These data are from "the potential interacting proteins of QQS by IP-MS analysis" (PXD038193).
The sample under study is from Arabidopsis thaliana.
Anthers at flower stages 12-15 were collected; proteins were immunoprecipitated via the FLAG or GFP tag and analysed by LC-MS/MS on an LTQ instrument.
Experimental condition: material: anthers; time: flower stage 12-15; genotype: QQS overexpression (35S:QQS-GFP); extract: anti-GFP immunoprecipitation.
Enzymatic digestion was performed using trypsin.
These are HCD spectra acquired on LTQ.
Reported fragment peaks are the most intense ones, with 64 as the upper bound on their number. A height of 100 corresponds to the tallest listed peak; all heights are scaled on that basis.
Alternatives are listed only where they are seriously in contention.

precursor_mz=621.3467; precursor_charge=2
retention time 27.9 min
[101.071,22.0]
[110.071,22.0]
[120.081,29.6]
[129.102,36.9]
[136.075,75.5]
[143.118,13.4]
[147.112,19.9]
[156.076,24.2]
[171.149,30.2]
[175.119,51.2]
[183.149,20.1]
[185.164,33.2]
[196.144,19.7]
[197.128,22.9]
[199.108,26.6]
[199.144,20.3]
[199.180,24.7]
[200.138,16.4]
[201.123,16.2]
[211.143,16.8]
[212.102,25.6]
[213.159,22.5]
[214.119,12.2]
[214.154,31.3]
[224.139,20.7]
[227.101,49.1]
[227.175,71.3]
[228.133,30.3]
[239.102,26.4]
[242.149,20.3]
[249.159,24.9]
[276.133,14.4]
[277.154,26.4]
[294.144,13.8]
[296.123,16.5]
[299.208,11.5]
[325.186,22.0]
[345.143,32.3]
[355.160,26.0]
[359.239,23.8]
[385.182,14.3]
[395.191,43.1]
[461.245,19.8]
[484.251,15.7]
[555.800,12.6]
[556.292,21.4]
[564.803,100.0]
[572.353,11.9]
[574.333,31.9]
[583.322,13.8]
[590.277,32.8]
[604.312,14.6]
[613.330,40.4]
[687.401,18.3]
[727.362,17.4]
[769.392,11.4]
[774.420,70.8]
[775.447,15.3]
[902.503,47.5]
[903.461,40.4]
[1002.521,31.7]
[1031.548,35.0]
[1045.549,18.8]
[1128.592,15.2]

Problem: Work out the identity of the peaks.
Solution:
175.119: y1
461.245: y4
574.333: y5
902.503: y8
1031.548: y9
1128.592: y10
564.803: y10^2
211.143: b2
555.800: y10-H2O^2
556.292: y10-NH3^2
183.149: a2
355.160: int(PEQ)
101.071: Imm-Q

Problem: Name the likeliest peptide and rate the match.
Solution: IPEQSLLNTAR (prob. 0.99)

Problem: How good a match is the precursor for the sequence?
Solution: Error +1.0 ppm vs. calculated m/z 621.3461.

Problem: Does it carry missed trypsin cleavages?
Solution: It has none.

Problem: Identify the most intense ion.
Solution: The ion y10^2 gives the peak at m/z 564.803; it corresponds to the last 10 residues (PEQSLLNTAR), charge 2+.